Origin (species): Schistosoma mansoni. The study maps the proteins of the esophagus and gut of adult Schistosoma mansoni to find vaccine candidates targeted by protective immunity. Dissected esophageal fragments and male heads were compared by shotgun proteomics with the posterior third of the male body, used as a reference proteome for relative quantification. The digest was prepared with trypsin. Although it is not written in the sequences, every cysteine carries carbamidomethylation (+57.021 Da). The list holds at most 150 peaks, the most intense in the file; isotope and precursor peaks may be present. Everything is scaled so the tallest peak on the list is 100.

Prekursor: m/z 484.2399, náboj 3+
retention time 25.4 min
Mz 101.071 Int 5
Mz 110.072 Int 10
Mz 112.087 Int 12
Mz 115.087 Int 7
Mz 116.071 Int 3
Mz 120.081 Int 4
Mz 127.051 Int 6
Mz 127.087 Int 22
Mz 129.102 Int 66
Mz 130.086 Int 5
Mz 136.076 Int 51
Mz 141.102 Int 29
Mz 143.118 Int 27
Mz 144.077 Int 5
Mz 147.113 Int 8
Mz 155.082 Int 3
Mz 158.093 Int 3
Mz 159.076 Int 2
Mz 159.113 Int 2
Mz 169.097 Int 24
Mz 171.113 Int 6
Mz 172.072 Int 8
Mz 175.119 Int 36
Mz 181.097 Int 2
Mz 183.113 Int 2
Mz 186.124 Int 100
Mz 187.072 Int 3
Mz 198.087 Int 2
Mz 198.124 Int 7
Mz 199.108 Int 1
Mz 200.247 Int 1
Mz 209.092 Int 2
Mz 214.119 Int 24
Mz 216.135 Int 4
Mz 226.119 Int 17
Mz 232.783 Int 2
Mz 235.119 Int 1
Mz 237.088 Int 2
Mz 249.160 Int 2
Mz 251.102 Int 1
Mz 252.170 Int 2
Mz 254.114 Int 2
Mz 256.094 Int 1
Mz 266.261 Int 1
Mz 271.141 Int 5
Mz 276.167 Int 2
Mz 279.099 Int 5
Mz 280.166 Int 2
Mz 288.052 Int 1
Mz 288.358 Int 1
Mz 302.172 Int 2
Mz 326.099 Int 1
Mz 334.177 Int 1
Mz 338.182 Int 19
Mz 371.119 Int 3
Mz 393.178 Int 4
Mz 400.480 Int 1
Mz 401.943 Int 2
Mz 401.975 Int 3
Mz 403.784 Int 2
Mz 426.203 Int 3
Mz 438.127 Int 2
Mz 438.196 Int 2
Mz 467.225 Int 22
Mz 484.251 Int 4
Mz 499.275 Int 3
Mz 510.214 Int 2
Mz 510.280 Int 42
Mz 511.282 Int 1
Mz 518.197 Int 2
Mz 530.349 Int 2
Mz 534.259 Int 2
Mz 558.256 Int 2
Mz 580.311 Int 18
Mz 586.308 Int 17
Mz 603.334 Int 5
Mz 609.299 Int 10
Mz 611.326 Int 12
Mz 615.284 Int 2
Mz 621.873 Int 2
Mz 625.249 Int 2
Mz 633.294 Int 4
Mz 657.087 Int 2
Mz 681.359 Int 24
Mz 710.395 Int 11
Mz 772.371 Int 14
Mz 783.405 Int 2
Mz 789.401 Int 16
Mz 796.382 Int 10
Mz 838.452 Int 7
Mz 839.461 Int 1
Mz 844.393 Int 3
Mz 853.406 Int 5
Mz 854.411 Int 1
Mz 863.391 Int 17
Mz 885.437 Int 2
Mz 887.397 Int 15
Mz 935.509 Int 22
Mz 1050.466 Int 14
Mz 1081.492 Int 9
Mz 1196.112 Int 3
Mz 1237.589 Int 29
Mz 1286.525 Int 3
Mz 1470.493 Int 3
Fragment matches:
mz,ion
186.124,a2
136.076,Imm-Y
175.119,y1
1237.589,y11
214.119,b2
586.308,y5-NH3
789.401,y7
887.397,y8-NH3
772.371,y7-NH3
1050.466,y9-NH3
112.087,Imm-R-NH3
101.071,Imm-Q
271.141,b3
603.334,y5
158.093,y1-NH3
499.275,y4-NH3
302.172,y5(2+)
254.114,b3-NH3
334.177,internal GIY
Top hit: NVGIYDGESGQRR
Confidence: highly likely
PTMs: none
Error: +1.3 ppm
Bond coverage: 5 of 12
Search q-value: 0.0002
Source protein: HTH La-type RNA-binding domain-containing protein (A0A3Q0KF80)
Another precursor seems to contribute: NGDTIEYR (2+), giving b2 172.072, y2 338.182, y3 467.225, y4 580.311, y5 681.359, y6 796.382, y7 853.406